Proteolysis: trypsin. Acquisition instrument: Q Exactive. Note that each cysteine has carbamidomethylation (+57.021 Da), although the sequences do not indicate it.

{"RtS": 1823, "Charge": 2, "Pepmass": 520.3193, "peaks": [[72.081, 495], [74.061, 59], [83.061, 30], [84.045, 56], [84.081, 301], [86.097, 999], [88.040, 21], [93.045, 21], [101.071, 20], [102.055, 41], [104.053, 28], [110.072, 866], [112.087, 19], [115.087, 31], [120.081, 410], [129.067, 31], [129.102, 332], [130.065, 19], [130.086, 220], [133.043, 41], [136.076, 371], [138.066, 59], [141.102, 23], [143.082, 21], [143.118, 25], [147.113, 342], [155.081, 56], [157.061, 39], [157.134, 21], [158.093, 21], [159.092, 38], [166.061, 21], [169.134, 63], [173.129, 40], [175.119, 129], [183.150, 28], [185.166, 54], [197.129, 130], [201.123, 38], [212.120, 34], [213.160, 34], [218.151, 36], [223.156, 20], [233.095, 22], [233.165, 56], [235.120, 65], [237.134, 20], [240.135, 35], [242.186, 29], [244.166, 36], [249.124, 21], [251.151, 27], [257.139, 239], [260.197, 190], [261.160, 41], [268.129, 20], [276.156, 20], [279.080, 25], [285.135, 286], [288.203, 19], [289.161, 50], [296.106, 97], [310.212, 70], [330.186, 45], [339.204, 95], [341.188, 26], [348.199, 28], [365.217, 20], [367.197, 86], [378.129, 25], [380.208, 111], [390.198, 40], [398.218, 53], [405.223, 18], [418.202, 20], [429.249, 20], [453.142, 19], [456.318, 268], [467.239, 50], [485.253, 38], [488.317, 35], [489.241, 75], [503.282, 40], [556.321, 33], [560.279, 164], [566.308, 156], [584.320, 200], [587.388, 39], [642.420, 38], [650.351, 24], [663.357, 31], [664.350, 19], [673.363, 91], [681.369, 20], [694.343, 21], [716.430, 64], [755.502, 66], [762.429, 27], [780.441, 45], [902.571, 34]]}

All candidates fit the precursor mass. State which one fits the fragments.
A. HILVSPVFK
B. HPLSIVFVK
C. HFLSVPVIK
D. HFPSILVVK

Selected: C, HFLSVPVIK. Matched b and y ions: 3 for A, 4 for B, 13 for C and 5 for D.

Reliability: high, 99%
Peak annotations: 72.081 (Imm-V), 84.081 (Imm-K-NH3), 86.097 (Imm-L/I), 110.072 (Imm-H), 120.081 (Imm-F), 129.102 (y1-H2O), 130.086 (y1-NH3), 147.113 (y1), 169.134 (int VP-CO), 173.129 (int LS-CO), 185.166 (int VI-CO), 197.129 (int VP), 201.123 (int LS), 213.160 (int VI), 233.165 (int FL-CO), 242.186 (y2-H2O), 257.139 (a2), 260.197 (y2), 261.160 (int FL), 285.135 (b2), 310.212 (int PVI), 341.188 (b6++), 380.208 (b3-H2O), 398.218 (b3), 456.318 (y4), 467.239 (b4-H2O), 485.253 (b4), 556.321 (a5), 566.308 (b5-H2O), 584.320 (b5), 642.420 (y6), 663.357 (b6-H2O), 681.369 (b6), 755.502 (y7), 762.429 (b7-H2O), 780.441 (b7), 902.571 (y8)